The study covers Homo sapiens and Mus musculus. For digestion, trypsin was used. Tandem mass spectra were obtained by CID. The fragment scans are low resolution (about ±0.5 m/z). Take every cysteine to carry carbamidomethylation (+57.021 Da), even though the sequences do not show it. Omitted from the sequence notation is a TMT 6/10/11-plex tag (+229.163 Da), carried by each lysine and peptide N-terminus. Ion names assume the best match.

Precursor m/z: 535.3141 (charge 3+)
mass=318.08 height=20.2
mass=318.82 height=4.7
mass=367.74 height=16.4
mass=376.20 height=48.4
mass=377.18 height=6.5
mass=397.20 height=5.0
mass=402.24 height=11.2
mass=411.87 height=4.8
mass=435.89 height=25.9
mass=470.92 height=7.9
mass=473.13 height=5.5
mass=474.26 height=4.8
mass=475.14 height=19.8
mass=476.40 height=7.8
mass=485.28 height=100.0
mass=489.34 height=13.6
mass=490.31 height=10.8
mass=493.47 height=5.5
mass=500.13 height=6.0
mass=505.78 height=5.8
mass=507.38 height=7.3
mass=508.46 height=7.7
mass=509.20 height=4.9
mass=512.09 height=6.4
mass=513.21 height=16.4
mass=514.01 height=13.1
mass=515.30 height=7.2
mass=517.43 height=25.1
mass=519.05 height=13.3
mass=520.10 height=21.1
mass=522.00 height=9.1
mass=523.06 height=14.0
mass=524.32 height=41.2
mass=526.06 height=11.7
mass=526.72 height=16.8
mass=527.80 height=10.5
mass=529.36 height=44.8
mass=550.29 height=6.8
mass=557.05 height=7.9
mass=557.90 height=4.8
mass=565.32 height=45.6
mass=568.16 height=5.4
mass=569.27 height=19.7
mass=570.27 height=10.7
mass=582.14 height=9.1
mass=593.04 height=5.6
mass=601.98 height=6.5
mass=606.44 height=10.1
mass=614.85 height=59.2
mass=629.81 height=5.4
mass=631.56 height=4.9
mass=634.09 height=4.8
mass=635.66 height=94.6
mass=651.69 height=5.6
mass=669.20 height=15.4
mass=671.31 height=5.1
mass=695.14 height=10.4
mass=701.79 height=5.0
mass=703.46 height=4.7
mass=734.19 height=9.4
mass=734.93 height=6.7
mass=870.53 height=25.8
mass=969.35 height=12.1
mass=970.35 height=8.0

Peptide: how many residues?
Its length is 10 residues.

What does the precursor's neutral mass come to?
1602.920 Da. Working: subtract the proton mass 1.00728 from the m/z, then multiply by 3.

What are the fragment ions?
a3 or b7^2: 485.28
b9^2: 614.85
y1: 376.20
b8^2: 565.32
parent-H2O^3: 529.36
b6^2: 435.89
b6: 870.53
y3^2: 318.08
y2: 475.14
y4^2: 367.74
b3: 513.21
y6^2: 489.34
b7: 969.35
y4: 734.19
y8^2: 582.14
b7 iso1: 970.35
y1 iso1: 377.18

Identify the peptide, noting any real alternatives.
LVANNEVCVK
Probability: 0.99
Lower-ranked matches: none